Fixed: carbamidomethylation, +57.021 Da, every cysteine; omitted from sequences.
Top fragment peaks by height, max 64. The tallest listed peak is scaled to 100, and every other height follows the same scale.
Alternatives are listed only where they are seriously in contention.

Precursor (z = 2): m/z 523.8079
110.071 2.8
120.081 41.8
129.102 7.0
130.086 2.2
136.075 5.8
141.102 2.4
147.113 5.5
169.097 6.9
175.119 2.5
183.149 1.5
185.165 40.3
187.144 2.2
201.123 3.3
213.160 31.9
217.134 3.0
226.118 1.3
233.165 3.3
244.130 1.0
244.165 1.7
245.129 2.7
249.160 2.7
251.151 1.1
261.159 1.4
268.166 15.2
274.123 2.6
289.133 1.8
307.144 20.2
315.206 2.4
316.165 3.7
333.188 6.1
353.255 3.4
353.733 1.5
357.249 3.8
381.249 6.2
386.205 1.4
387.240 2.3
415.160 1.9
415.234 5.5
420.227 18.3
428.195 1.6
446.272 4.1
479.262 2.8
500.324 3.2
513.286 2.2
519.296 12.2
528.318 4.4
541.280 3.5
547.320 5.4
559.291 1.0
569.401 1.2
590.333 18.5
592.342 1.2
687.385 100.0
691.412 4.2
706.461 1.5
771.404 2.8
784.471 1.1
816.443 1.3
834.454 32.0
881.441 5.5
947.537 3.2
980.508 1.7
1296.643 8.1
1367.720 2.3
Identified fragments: 147.113 is y1 +K, 307.144 is y2 +C, 420.227 is y3 +I, 519.296 is y4 +V, 590.333 is y5 +A, 687.385 is y6 +P, 834.454 is y7 +F, 947.537 is y8 +L, 213.160 is b2 +VL, 528.318 is b5 +FPA, 129.102 is y1-H2O, 130.086 is y1-NH3, 289.133 is y2-H2O, 185.165 is a2, 500.324 is a5, 141.102 is int(PA-CO), 169.097 is int(PA), 217.134 is int(FP-CO), 233.165 is int(LF-CO), 245.129 is int(FP), 261.159 is int(LF), 268.166 is int(PAV), 274.123 is int(IC), 316.165 is int(FPA), 381.249 is int(PAVI), 415.234 is int(FPAV), 541.280 is int(PAVIC), 120.081 is F immonium
Matches: {"VLFPAVICK": "99%"}
Molecular formula: C50H83N11O11S | Calculated monoisotopic mass: 1045.5994 Da | Explained intensity: 81% | Bond coverage: 8 of 8 | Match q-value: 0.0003 | Measured neutral mass: 1045.601 Da | Stretches of unproven order: none

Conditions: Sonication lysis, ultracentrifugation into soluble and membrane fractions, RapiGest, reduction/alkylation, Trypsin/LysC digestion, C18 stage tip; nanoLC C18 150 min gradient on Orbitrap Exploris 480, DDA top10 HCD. Proteins were subjected to digestion with trypsin. The mass spectrometer was Orbitrap Exploris 480.